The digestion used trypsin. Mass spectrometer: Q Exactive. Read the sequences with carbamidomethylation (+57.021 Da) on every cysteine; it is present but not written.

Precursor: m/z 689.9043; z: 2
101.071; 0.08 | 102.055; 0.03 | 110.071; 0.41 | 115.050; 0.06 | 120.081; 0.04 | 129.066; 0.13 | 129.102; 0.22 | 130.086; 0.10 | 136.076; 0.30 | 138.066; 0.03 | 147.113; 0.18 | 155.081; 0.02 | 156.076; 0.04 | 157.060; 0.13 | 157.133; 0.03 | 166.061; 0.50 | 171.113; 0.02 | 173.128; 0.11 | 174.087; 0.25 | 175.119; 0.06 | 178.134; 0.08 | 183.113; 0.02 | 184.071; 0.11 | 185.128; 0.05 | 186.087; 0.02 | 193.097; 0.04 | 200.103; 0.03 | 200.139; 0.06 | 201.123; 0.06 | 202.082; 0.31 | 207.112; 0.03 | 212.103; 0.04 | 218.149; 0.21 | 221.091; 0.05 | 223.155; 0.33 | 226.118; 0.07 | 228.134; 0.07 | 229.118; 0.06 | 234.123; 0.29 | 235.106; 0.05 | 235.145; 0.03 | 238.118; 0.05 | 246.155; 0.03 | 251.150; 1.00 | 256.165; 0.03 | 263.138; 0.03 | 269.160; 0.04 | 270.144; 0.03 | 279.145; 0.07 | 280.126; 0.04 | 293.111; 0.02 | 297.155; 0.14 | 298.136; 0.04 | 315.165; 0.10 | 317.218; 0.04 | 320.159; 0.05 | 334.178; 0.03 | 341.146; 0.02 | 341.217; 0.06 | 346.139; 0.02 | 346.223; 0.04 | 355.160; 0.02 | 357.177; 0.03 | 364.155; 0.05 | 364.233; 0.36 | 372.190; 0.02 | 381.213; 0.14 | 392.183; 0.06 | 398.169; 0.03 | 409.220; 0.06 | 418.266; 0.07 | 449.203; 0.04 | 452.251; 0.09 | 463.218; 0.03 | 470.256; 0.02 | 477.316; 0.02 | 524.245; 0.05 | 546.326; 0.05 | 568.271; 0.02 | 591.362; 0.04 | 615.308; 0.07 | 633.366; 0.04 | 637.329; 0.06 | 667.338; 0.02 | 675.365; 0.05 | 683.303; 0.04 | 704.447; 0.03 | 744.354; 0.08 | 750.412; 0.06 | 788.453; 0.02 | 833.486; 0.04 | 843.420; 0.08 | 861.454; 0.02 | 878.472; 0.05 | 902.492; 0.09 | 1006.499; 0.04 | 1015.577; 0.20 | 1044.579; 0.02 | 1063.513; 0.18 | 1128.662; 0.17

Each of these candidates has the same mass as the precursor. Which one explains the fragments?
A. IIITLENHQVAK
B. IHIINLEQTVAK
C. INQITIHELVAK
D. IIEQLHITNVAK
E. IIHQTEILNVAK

B. Matched ions (b and y): 4 for A, 17 for B, 5 for C, 4 for D and 6 for E.

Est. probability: 0.99
Peak labels: b2 251.150 | H immonium 110.071 | b3 364.233 | a2 223.155 | y1-18 129.102 | y2 218.149 | y9 1015.577 | y1 147.113 | y10 1128.662 | y1-17 130.086 | y8 902.492 | Q immonium 101.071 | y4 418.266 | IIN internal 341.217 | y2-18 200.139 | y2-17 201.123 | y5 546.326 | y6 675.365 | b3-18 346.223 | b5 591.362 | y3 317.218 | b7 833.486 | y11^2 633.366 | b6 704.447 | NLE internal 357.177 | E immonium 102.055 | b9-18 1044.579 | y7 788.453 | b4 477.316
Another precursor seems to contribute: NSIGYVEYAYAK/2 at m/z 689.34, with b2 202.082 | b3 315.165 | b4 372.190 | y3 381.213 | y4 452.251 | y6 744.354 | y7 843.420 | y9 1063.513